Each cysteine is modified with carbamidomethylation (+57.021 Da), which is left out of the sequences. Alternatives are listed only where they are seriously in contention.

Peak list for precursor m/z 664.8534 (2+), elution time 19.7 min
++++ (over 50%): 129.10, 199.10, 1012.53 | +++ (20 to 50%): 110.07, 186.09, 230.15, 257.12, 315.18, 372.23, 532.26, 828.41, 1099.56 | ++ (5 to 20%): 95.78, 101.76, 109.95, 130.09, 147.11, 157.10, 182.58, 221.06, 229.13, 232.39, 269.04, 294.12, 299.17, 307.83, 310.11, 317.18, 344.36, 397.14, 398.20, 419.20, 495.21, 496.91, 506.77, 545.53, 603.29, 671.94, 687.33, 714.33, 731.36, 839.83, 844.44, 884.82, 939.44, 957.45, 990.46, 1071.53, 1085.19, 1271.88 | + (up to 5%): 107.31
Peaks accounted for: y1 +K = 147.11; y3 +PQ = 372.23; y4 +C = 532.26; y5 +A = 603.29; y6 +Q = 731.36; y7 +L = 844.44; y9 +PA = 1012.53; y9(2+) = 506.77; y10 +S = 1099.56; b2 +TK = 230.15; b3 +S = 317.18; y1-H2O = 129.10; y1-NH3 = 130.09; y6-NH3 = 714.33; b3-H2O = 299.17
Proposed peptides:
1. TKSPALQACPQK, probability 99%
Molecular formula: C56H97N17O18S
Calculated monoisotopic mass: 1327.6918 Da
Error: +0.3 ppm
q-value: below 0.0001
From protein: Small ribosomal subunit protein uS12 (rpsL, A0AAE6ISP4)
Residues: 19-30
Precursor neutral mass: 1327.692 Da

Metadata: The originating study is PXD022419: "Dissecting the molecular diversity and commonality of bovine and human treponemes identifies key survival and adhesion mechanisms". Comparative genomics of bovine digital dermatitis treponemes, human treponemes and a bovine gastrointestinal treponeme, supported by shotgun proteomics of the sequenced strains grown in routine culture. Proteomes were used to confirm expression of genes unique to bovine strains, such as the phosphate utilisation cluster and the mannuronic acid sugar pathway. Conditions of this sample: organism: Treponema phagedenis; material: cell pellet. Enzymatic digestion was performed using trypsin. MS instrument: Q Exactive.